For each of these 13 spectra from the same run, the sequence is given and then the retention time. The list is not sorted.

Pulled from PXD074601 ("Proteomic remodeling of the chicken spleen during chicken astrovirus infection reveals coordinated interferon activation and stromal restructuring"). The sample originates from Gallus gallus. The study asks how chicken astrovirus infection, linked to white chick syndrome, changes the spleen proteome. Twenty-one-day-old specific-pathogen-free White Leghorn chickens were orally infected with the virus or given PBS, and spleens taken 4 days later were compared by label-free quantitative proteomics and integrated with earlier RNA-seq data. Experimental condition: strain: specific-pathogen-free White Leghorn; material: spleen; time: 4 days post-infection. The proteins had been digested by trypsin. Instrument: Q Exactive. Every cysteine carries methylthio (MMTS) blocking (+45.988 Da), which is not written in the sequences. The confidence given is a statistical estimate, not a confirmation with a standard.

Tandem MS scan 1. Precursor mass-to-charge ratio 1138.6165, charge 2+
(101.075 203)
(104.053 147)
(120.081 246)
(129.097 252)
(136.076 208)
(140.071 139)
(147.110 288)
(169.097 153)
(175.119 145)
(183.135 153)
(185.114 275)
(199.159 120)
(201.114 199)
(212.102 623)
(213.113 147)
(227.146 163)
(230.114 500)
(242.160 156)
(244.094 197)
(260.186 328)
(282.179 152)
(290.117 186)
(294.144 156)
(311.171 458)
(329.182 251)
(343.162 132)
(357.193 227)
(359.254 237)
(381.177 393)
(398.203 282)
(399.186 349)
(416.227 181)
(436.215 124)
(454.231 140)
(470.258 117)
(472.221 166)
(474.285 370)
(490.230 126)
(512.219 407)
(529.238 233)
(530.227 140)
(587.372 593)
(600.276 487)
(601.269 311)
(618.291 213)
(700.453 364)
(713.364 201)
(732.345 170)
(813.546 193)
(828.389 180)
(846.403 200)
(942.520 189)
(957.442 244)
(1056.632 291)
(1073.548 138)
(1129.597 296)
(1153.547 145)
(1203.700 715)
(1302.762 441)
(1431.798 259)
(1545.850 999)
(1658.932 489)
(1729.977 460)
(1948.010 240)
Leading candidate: QTVSMAINEVFNELILDVLK (0.99)
Peak assignments:
104.053 imm(M)
120.081 imm(F)
147.110 y1
212.102 b2-H2O
230.114 b2
244.094 int NE
290.117 int SMA
311.171 b3-H2O
329.182 b3
343.162 int NEV
398.203 b4-H2O
399.186 b4-NH3
470.258 int NELI
474.285 y4
490.230 int NEVF
529.238 b5-H2O
530.227 b5-NH3
587.372 y5
600.276 b6-H2O
601.269 b6-NH3
618.291 b6
700.453 y6
713.364 b7-H2O
813.546 y7
828.389 b8-NH3
957.442 b9-NH3
1056.632 y9
1073.548 b10
1129.597 parent-H2O²⁺
1203.700 y10
1302.762 y11
1431.798 y12
1545.850 y13
1658.932 y14
1729.977 y15
1948.010 y17
RT: 172.3 min

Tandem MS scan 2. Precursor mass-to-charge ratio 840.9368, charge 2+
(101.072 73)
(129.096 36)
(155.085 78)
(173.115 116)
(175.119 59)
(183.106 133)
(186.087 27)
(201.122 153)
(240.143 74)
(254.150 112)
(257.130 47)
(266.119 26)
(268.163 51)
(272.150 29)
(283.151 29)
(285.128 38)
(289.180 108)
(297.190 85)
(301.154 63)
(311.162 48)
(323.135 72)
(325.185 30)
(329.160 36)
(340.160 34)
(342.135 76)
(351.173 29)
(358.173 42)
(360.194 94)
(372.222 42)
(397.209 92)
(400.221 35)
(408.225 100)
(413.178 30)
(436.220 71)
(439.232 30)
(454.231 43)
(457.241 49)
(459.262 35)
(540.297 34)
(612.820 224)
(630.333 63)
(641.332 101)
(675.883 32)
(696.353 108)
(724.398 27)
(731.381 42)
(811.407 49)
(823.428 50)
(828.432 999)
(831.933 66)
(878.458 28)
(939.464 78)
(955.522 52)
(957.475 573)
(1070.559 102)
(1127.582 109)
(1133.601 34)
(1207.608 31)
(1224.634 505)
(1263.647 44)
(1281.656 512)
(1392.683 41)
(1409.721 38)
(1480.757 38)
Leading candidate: VTAQGPGIEPTGNVANR (0.99)
Peak assignments:
101.072 imm(Q)
175.119 y1
186.087 int QG
201.122 b2
254.150 b3-H2O
325.185 int GPGI
340.160 int QGPG
358.173 int TAQG
372.222 a4
397.209 int PGIE
400.221 b4
439.232 b5-H2O
457.241 b5
612.820 y12²⁺
630.333 y6
641.332 y13²⁺
696.353 y14-H2O²⁺
724.398 b8
731.381 y7
811.407 y8-NH3
828.432 y8
831.933 parent-H2O²⁺
939.464 y9-H2O
957.475 y9
1070.559 y10
1127.582 y11
1207.608 y12-NH3
1224.634 y12
1263.647 y13-H2O
1281.656 y13
1392.683 y14-NH3
1409.721 y14
1480.757 y15
RT: 49.8 min

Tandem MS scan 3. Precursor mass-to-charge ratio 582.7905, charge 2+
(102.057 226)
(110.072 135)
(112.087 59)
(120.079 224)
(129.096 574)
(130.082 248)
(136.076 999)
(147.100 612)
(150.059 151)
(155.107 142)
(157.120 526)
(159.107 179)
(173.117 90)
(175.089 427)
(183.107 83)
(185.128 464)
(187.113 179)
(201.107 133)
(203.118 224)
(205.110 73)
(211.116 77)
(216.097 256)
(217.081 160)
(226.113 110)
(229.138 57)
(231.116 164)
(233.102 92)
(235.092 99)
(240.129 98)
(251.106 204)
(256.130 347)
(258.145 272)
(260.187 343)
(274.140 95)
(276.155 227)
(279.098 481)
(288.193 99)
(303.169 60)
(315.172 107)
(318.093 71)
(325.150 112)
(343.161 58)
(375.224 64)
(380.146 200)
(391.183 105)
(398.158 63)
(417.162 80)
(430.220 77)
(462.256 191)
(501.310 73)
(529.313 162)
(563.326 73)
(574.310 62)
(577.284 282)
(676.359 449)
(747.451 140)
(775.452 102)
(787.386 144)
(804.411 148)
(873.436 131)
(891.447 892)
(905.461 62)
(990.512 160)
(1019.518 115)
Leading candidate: SSVSQVDSDLK (0.99)
Peak assignments:
256.130 b3-H2O
274.140 b3
318.093 int DSD
343.161 b4-H2O
375.224 y3
417.162 int VDSD
462.256 y4
577.284 y5
787.386 y7-NH3
804.411 y7
873.436 y8-H2O
891.447 y8
990.512 y9
RT: 41.6 min

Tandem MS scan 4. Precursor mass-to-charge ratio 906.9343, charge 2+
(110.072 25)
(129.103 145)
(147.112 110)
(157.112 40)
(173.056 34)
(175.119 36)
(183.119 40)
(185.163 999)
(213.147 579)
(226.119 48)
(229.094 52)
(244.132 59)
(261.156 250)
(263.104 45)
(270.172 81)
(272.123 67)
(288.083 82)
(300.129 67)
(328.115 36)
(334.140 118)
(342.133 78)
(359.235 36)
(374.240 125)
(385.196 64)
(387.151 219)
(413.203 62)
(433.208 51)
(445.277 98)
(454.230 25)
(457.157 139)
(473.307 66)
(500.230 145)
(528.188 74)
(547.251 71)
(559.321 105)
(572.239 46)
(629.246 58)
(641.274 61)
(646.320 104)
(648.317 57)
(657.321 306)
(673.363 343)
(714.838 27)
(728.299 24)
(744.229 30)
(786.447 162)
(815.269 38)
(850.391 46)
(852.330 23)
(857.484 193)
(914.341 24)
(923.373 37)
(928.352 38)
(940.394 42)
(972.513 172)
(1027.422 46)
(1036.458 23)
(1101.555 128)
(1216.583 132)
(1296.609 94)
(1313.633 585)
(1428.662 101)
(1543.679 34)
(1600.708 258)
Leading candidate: IVGDDPDEDAINNALNK (0.99)
Peak assignments:
129.103 y1-H2O
147.112 y1
173.056 int GD
185.163 a2
229.094 int NN
244.132 y2-NH3
261.156 y2
272.123 int VGD
288.083 int GDD
300.129 int NNA
328.115 int DDP
374.240 y3
387.151 int VGDD
445.277 y4
457.157 int DPDE
559.321 y5
641.274 int PDEDAI
648.317 y12-H2O²⁺
657.321 y12²⁺
673.363 y6
714.838 y13²⁺
786.447 y7
850.391 y16²⁺
857.484 y8
972.513 y9
1027.422 b10
1101.555 y10
1216.583 y11
1296.609 y12-NH3
1313.633 y12
1428.662 y13
1543.679 y14
1600.708 y15
RT: 79.6 min

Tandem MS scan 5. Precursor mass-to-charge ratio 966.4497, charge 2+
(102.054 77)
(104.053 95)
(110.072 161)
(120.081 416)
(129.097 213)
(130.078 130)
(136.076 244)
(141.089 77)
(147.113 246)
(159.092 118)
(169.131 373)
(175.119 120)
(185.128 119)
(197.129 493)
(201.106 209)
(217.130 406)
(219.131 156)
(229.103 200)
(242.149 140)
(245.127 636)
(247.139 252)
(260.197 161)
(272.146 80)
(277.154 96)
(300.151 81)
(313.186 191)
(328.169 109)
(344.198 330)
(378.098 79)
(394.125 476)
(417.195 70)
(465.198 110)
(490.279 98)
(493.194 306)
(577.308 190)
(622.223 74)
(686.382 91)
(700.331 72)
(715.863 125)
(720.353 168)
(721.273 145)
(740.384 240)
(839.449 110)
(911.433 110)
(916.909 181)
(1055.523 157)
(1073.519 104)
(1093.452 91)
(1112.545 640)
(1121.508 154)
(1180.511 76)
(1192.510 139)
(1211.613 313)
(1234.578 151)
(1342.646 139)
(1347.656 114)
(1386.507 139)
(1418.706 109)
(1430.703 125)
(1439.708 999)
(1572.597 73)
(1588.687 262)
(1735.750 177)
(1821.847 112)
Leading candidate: VPFCPMVGSEVYSTEIK (0.99)
Peak assignments:
102.054 imm(E)
104.053 imm(M)
120.081 imm(F)
136.076 imm(Y)
147.113 y1
169.131 a2
197.129 b2
245.127 int PF
260.197 y2
328.169 int PMV
344.198 b3
378.098 int CPM
394.125 int PFC
465.198 a4
490.279 y4
493.194 b4
577.308 y5
720.353 y13²⁺
721.273 b6
740.384 y6
839.449 y7
916.909 y16²⁺
1055.523 y9
1093.452 b10
1112.545 y10
1192.510 b11
1211.613 y11
1342.646 y12
1439.708 y13
1588.687 y14
1735.750 y15
RT: 139.6 min

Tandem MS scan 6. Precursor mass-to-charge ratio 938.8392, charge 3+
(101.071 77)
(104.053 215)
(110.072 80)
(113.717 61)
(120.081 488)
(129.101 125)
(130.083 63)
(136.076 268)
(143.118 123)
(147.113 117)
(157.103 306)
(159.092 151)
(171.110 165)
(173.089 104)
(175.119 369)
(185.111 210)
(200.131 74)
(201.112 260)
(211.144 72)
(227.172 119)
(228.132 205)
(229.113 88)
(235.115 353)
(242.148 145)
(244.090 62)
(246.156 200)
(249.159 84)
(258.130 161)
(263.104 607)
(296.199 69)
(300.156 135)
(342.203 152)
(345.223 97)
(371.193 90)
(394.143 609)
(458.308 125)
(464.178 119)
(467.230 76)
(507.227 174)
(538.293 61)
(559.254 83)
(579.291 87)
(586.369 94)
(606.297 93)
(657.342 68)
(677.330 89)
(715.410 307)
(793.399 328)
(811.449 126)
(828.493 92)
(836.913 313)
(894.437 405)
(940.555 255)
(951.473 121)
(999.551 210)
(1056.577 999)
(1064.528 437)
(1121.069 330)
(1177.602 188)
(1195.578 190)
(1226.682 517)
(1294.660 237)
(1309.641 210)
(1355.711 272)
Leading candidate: DFMIVALDLLSGLAEGLGGNIEQLVAR (0.99)
Peak assignments:
101.071 imm(Q)
104.053 imm(M)
120.081 imm(F)
175.119 y1
228.132 int NI
242.148 int QL
246.156 y2
263.104 b2
300.156 int ALD
342.203 int LDL
345.223 y3
371.193 int IEQ
394.143 b3
458.308 y4
507.227 b4
586.369 y5
606.297 b5
677.330 b6
715.410 y6
828.493 y7
999.551 y9
1056.577 y10
1226.682 y12
1355.711 y13
RT: 173.3 min

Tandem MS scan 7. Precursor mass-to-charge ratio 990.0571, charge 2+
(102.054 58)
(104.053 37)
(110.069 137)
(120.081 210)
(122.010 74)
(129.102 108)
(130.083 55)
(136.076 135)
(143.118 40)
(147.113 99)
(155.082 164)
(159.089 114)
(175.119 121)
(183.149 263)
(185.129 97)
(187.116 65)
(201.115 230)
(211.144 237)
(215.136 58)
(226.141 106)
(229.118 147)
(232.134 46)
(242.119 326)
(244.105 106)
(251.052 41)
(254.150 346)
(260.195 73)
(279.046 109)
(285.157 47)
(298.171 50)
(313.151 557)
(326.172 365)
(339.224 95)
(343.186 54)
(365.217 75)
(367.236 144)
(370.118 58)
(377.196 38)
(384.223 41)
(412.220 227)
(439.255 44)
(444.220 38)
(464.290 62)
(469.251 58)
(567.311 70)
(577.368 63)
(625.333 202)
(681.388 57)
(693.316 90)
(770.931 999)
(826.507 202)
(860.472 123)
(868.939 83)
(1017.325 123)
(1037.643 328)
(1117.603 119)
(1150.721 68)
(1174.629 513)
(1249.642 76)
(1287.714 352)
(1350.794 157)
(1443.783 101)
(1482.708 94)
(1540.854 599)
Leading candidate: DIPLPGVLGGSLSAEAELLK (0.99)
Peak assignments:
102.054 imm(E)
129.102 y1-H2O
147.113 y1
229.118 b2
254.150 int PGV
260.195 y2
326.172 b3
365.217 int PLPG
367.236 int LPGV
439.255 b4
464.290 int PLPGV
577.368 int PLPGVL
770.931 y16²⁺
860.472 y8
1117.603 y11
1174.629 y12
1287.714 y13
1540.854 y16
RT: 164.2 min

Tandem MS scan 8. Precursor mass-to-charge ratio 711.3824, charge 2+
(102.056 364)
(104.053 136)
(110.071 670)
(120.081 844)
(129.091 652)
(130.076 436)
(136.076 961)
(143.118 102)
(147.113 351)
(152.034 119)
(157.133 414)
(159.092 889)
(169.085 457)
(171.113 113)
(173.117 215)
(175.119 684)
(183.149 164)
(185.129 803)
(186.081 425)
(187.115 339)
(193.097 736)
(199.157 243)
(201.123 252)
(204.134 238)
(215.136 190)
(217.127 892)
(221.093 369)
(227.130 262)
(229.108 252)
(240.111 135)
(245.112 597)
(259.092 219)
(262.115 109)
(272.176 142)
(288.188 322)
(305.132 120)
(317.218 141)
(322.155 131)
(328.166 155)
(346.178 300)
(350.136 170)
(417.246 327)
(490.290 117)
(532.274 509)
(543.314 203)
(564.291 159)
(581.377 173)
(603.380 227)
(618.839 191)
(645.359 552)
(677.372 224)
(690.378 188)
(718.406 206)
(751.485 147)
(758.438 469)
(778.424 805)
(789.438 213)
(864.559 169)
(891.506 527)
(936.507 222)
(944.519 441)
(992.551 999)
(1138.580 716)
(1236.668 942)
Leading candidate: IAVSDFADITTLR (0.95)
Peak assignments:
120.081 imm(F)
157.133 a2
175.119 y1
185.129 b2
490.290 y4
603.380 y5
718.406 y6
789.438 y7
936.507 y8
1138.580 y10
Further peaks fit a co-eluting peptide: GQPFTITLNFAGR/2 at m/z 711.38, with y5 564.291, y6 677.372, y8 891.506, y9 992.551, y11 1236.668
RT: 126.3 min

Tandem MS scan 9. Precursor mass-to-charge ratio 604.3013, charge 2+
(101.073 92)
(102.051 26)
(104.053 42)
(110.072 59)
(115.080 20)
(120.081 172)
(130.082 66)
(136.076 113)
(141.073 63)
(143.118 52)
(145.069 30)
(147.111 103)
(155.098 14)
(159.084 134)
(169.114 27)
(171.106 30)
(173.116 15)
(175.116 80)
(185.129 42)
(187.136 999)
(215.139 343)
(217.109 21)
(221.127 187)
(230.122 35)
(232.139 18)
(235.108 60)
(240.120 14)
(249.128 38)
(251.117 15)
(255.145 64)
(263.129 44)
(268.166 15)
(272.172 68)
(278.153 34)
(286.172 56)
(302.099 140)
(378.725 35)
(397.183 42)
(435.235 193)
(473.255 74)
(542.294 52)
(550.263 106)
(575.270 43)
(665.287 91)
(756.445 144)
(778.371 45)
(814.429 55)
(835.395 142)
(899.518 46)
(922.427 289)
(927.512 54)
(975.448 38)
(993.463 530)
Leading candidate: TLASGLDDYPR (0.99)
Peak assignments:
136.076 imm(Y)
175.116 y1
185.129 int LA
215.139 b2
255.145 y2-NH3
268.166 b3-H2O
272.172 y2
435.235 y3
550.263 y4
665.287 y5
778.371 y6
835.395 y7
922.427 y8
975.448 y9-H2O
993.463 y9
RT: 67.7 min

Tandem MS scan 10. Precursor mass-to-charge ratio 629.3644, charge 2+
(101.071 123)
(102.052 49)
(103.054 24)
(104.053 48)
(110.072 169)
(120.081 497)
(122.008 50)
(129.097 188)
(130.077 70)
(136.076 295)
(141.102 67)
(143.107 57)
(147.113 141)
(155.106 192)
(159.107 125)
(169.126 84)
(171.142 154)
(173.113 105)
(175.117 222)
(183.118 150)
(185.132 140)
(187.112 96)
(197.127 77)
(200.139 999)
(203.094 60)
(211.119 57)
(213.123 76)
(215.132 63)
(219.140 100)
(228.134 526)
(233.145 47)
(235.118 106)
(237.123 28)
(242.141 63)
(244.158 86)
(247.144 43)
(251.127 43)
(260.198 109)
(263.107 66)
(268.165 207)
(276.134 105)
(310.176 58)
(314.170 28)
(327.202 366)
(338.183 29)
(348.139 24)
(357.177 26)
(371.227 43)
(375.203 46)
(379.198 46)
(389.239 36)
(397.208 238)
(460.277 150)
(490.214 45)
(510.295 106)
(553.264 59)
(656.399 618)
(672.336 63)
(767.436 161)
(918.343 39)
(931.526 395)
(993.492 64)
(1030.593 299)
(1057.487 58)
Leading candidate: NLVFQPVAELK (0.99)
Peak assignments:
101.071 imm(Q)
120.081 imm(F)
147.113 y1
197.127 int PV
200.139 a2
228.134 b2
247.144 int VF
260.198 y2
268.165 int PVA
276.134 int FQ
310.176 b3-NH3
314.170 int AEL
327.202 b3
371.227 y3-H2O
375.203 int VFQ
389.239 y3
397.208 int PVAE
460.277 y4
510.295 int PVAEL
656.399 y6
767.436 y7-NH3
931.526 y8
1030.593 y9
RT: 108.3 min

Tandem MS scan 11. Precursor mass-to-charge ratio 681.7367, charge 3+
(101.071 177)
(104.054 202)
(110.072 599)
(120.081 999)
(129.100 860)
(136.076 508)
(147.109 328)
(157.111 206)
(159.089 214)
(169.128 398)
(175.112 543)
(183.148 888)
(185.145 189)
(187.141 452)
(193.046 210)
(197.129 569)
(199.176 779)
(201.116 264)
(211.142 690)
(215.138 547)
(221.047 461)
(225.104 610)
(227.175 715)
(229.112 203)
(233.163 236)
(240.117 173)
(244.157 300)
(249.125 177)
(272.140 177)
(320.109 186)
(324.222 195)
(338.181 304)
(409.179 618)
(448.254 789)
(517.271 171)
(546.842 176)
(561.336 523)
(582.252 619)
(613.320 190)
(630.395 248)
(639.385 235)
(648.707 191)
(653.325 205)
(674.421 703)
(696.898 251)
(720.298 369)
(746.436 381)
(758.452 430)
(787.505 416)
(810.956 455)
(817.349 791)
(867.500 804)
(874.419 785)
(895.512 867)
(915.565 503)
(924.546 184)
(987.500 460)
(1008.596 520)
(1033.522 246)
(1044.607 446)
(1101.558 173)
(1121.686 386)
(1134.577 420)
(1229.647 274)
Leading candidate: VPILEVDGVIIHQSLAIAR (0.99)
Peak assignments:
101.071 imm(Q)
110.072 imm(H)
197.129 b2
448.254 y8²⁺
630.395 y6
639.385 y12²⁺
696.898 y13²⁺
746.436 y14²⁺
758.452 y7
810.956 y15²⁺
867.500 y16²⁺
895.512 y8
1008.596 y9
1121.686 y10
Further peaks fit a co-eluting peptide: ACVEQLLLSVSR/2 at m/z 682.36, with b3 320.109, y5 561.336, y6 674.421, y7 787.505, y8 915.565, y9 1044.607
RT: 139.3 min

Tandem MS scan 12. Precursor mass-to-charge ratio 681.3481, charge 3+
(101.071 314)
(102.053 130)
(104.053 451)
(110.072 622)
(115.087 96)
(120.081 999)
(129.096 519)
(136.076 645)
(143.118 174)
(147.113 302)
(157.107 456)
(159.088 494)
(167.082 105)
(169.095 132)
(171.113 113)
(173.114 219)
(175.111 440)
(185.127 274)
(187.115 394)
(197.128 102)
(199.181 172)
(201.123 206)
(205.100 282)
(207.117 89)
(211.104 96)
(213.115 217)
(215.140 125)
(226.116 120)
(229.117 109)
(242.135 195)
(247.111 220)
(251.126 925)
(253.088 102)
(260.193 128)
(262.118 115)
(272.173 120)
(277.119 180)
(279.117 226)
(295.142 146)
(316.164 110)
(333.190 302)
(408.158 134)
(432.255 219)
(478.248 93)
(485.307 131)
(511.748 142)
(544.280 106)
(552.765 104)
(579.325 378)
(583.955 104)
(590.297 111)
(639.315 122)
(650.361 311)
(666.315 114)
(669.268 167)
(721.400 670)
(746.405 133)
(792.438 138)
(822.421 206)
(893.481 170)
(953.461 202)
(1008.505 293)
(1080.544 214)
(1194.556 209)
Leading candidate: AGPSATLLHDADTAAAFVSAR (0.99)
Peak assignments:
101.071 a2
110.072 imm(H)
120.081 imm(F)
157.107 y1-H2O
226.116 b3
295.142 b4-H2O
316.164 y3-NH3
333.190 y3
432.255 y4
579.325 y5
650.361 y6
666.315 y13²⁺
721.400 y7
792.438 y8
893.481 y9
1008.505 y10
1194.556 y12
RT: 152.0 min

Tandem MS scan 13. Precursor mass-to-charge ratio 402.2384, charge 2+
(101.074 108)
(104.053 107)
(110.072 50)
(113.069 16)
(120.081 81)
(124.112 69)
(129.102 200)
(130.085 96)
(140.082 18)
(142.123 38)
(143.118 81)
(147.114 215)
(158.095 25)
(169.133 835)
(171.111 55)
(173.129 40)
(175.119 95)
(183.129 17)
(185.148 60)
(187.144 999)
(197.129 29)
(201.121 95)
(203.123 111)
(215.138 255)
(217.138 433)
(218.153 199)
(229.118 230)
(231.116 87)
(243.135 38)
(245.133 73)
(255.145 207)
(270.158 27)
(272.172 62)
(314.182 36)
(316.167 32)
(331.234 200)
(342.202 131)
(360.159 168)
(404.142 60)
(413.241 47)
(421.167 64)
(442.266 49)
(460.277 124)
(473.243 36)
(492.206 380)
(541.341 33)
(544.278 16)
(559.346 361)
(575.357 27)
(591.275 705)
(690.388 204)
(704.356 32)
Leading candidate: LMVELAK (0.99)
Peak assignments:
104.053 imm(M)
129.102 y1-H2O
130.085 y1-NH3
147.114 y1
201.121 y2-NH3
217.138 a2
218.153 y2
245.133 b2
331.234 y3
342.202 int VEL
360.159 int MVE
413.241 int VELA
442.266 y4-H2O
460.277 y4
473.243 b4
541.341 y5-H2O
559.346 y5
690.388 y6
RT: 63.8 min